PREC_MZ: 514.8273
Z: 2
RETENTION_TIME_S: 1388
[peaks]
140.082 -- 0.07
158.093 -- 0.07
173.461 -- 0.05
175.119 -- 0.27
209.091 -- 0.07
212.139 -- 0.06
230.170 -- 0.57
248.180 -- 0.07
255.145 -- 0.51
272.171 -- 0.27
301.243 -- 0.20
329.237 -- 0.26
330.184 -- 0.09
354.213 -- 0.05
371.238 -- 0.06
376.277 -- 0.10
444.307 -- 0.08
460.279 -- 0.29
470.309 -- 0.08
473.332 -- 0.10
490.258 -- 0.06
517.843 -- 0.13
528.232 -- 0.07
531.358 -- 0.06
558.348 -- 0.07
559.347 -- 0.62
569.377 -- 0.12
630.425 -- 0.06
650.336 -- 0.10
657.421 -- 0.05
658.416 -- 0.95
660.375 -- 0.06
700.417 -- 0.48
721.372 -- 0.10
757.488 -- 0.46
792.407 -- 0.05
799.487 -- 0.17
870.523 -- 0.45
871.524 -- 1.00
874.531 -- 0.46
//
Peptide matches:
#1 [+229.1629]-VMVVVPR	confident
PTMs: a TMT 6/10/11-plex tag on the N-terminus; Formula: C44[13C]4H86N11[15N]O10S; Mass error: -1.4 ppm; Matched intensity: 62%; Backbone bonds with an ion: 6 of 6; Observed mass: 1027.640 Da; Residues the ladder does not order: none
Annotation: y1 (175.12); y2 (272.17); y3 (371.24); y4 (470.31); y5 (569.38); y6 (700.42); b1 (329.24); b2 (460.28); b3 (559.35); b4 (658.42); b5 (757.49); y1-NH3 (158.09); y2-NH3 (255.15); y3-NH3 (354.21); a1 (301.24); a3 (531.36); a4 (630.43); int. MVV (330.18); whole tag (230.17)

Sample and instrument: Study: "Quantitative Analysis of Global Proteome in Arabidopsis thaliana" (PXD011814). The biological source of the sample is Arabidopsis thaliana. Recorded for this sample: material: seedling. The sample was digested using trypsin. The instrument was Q Exactive, and the fragmentation method was HCD.